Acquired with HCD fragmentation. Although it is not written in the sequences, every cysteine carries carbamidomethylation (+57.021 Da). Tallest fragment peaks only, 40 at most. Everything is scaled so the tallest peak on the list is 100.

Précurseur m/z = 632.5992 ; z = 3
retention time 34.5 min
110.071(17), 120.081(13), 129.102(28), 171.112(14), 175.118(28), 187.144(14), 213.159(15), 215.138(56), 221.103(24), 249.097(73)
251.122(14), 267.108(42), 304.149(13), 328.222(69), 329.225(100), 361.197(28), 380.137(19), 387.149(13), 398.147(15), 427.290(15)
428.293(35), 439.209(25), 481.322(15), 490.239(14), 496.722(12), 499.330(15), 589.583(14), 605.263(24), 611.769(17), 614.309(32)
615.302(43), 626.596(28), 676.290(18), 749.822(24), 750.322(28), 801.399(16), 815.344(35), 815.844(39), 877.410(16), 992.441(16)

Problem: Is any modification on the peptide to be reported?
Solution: No, none to report.

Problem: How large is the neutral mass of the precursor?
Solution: The value is 1894.776 Da, the product of (m/z − 1.00728) and 3.

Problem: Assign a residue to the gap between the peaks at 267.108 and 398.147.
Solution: Spacing 131.039 -> methionine (M), residue mass 131.040.

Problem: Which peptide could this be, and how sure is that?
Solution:
#1 EHMFETEDGSKDEWR, probability 99%

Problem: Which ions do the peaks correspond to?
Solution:
b2-H2O 249.097
b2 267.108
y13^2 iso1 815.844
y13^2 815.344
y12^2 iso1 750.322
precursor-H2O^3 626.596
y1 175.118
y2 361.197
y7^2 439.209
y12^2 749.822
y4 605.263
b3-H2O 380.137
y11^2 676.290
immonium H 110.071
y10^2 611.769
y7 877.410
y8 992.441
b3 398.147
y3 490.239
y14^3 589.583
immonium F 120.081
y8^2 496.722